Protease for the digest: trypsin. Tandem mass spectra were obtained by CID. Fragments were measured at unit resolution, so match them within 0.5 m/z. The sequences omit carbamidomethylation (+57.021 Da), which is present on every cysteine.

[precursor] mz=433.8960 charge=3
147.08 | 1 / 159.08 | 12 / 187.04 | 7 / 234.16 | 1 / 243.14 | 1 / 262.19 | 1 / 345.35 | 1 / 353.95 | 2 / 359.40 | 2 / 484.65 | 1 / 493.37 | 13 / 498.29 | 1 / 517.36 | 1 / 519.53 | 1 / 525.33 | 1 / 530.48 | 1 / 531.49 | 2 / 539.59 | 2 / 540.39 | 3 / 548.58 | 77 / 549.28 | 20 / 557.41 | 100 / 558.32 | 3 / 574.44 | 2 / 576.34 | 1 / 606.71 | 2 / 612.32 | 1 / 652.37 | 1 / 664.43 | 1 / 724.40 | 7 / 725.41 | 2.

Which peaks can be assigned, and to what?
724.40 -> y6, 493.37 -> y8^2, 557.41 -> y9^2, 187.04 -> b2, 159.08 -> a2, 725.41 -> y6 isotope

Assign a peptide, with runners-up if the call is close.
SVQNFPEHITK (secure, 99%)

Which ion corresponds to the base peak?
The ion observed at m/z 557.41 is y9^2. It represents the last 9 residues (QNFPEHITK), charge 2+.

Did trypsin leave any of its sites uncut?
None present.